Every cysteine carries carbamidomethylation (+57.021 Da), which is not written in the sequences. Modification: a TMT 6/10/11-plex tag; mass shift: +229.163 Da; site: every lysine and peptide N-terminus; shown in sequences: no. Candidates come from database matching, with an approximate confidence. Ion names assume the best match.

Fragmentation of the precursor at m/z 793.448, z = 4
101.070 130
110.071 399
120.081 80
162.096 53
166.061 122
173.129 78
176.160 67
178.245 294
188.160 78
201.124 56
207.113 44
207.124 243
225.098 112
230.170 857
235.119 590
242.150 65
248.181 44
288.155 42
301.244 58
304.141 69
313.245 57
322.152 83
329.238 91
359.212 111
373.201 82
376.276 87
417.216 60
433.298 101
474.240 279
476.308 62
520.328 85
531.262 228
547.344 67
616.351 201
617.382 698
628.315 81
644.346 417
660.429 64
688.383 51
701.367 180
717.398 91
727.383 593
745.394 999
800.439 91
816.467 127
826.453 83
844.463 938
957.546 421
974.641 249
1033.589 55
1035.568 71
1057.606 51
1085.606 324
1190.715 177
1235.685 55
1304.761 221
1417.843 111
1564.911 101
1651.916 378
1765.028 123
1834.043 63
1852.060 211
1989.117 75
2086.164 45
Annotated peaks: y1 +K 376.28, y2 +G 433.30, y3 +S 520.33, y4 +P 617.38, y5 +K 974.64, y7 +SE 1190.72, y8 +N 1304.76, y9 +I 1417.84, y10 +F 1564.91, y12 +LS 1765.03, y13 +S 1852.06, y14 +H 1989.12, y15 +P 2086.16, b1 +E 359.21, b2 +D 474.24, b3 +G 531.26, b4 +L 644.35, b5 +T 745.39, b6 +V 844.46, b7 +I 957.55, b8 +Q 1085.61, y13-H2O 1834.04, b5-H2O 727.38, b6-H2O 826.45, a4 616.35, a5 717.40, a6 816.47, a8 1057.61, internal-TV-CO 173.13, internal-TV 201.12, internal-PH-CO 207.12, internal-HS 225.10, internal-PH 235.12, internal-IQ 242.15, internal-SLS 288.16, internal-PHS-H2O 304.14, internal-PHS 322.15, internal-NSEK 688.38, immonium Q 101.07, immonium H 110.07, immonium F 120.08, whole tag 230.17
Candidates: {"EDGLTVIQPHSLSFINSEKPSGK": "confident, 99%"}
PTMs: only the fixed ones | Intensity explained: 82% | Bond coverage: 20 of 22 | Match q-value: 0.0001 | Protein: Extracellular matrix organizing protein FRAS1 (FRAS1, Q86XX4) | Residues: 1478-1500 | Order not fixed by the main ion series: L12-S13, S17-E18

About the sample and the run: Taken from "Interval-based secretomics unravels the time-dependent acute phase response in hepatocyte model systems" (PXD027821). The sample was obtained from Homo sapiens. The sample: material: secretome (cell culture supernatant). Protease for the digest: trypsin. The data come from Q Exactive.